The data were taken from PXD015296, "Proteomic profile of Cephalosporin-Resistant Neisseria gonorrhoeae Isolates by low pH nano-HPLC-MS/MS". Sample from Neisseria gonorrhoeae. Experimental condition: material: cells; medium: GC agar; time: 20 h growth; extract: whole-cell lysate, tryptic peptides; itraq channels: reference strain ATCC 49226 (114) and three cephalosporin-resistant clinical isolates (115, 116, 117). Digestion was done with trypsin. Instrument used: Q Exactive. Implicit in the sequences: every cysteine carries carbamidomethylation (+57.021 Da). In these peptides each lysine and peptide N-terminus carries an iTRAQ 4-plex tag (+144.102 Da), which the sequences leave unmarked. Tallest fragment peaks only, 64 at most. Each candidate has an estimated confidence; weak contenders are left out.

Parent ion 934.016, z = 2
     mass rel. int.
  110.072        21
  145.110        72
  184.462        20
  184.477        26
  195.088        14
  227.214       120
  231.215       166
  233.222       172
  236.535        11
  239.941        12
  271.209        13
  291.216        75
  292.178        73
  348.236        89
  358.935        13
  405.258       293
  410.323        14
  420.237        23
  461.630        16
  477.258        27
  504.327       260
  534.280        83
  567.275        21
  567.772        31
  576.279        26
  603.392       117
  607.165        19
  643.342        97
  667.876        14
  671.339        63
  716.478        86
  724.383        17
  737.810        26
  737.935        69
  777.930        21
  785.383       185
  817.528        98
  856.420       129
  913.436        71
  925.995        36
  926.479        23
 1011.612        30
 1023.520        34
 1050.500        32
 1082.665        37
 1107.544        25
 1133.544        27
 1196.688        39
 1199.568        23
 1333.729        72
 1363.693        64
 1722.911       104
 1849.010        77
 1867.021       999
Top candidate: FQGGHNAGHTLVVGGK
Probability correct: 99%
Other contenders: nothing close
Mods: only the fixed ones
Formula: C77[13C]6H131N25[15N]2O22
Calculated mass: 1866.0104 Da
Intensity explained: 72%
Cleavages seen: 15 of 15
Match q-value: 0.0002
Protein match: Adenylosuccinate synthetase (purA, Q5F9J5)
Position in protein: 34-49
Species: Neisseria gonorrhoeae
Neutral mass: 1866.017 Da
Order taken from the database: none
What each peak is: {"y1": 291.216, "y2": 348.236, "y3": 405.258, "y4": 504.327, "y5": 603.392, "y6": 716.478, "y7": 817.528, "y9": 1011.612, "y11": 1196.688, "b1": 292.178, "b2": 420.237, "b3": 477.258, "b4": 534.280, "b5": 671.339, "b6": 785.383, "b7": 856.420, "b8": 913.436, "b9": 1050.500, "b10^2+": 576.279, "b12": 1363.693, "b10-18": 1133.544, "b10-18^2+": 567.275, "a5": 643.342, "prec": 1867.021, "internal-GH": 195.088, "imm. H": 110.072, "intact tag": 145.110}